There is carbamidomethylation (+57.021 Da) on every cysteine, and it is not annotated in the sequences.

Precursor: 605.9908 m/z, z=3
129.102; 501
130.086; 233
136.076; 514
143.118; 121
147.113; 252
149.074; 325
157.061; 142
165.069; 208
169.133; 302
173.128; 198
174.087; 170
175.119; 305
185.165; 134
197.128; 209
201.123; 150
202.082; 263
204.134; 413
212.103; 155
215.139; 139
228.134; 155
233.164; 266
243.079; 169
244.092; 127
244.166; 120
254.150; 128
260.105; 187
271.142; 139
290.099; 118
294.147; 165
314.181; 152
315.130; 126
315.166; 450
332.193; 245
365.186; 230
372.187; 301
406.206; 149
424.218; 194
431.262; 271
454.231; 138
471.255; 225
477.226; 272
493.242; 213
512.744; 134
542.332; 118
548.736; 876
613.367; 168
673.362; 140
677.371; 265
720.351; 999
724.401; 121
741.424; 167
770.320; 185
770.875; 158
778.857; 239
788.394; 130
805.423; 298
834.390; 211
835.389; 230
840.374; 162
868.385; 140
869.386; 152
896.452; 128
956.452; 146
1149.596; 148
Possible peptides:
1. NSLGVPVGSTVQAIQAM[+15.9949]K (99%)
Modified residues: oxidation on M17
Monoisotopic mass: 1814.9560 Da
Error: -3.0 ppm
Bonds covered: 12 of 17
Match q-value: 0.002
Precursor neutral mass: 1814.951 Da
Termini: one end was not made by the enzyme
Assigned peaks: 129.102 (y1-H2O+), 130.086 (y1-NH3+), 147.113 (y1+), 174.087 (a2+), 202.082 (b2+), 254.150 (int(GVP)), 294.147 (y2+), 315.166 (b3+), 365.186 (y3+), 372.187 (b4+), 454.231 (b5-NH3+), 471.255 (b5+), 493.242 (y4+), 542.332 (y5-CH4SO+), 613.367 (y6-CH4SO+), 673.362 (y13++), 677.371 (y6+), 724.401 (b8+), 741.424 (y7-CH4SO+), 788.394 (y7-NH3+), 805.423 (y7+), 1149.596 (y11+)

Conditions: The proteins underwent trypsin digestion. Precursors were fragmented using HCD; instrument: Q Exactive.